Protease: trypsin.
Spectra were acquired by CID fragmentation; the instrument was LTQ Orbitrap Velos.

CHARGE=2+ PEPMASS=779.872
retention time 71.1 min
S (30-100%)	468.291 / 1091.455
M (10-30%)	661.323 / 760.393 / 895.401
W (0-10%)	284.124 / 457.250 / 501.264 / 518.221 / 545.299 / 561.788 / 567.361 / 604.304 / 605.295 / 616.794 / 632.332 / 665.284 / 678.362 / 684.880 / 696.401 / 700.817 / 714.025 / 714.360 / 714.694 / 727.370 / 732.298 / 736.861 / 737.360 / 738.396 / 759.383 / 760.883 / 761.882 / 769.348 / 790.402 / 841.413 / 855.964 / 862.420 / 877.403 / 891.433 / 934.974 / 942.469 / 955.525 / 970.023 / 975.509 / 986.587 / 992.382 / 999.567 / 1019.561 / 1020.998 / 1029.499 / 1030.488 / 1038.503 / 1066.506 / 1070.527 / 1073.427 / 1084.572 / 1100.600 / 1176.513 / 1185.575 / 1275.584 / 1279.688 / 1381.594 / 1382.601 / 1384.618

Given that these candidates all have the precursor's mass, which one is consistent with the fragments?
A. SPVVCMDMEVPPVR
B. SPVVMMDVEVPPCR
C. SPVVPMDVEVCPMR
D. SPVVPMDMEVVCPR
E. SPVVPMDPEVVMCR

Candidate A: SPVVCMDMEVPPVR. Match counts for b and y ions: 10 for A, 3 for B, 4 for C, 3 for D and 3 for E.

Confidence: very strong, 99%
What each peak is: 468.291 = y(4) | 567.361 = y(5) | 696.401 = y(6) | 942.469 = y(8) | 1176.513 = y(10) | 1275.584 = y(11) | 732.298 = b(7) | 992.382 = b(9) | 1091.455 = b(10) | 1384.618 = b(13) | 1073.427 = b(10)-H2O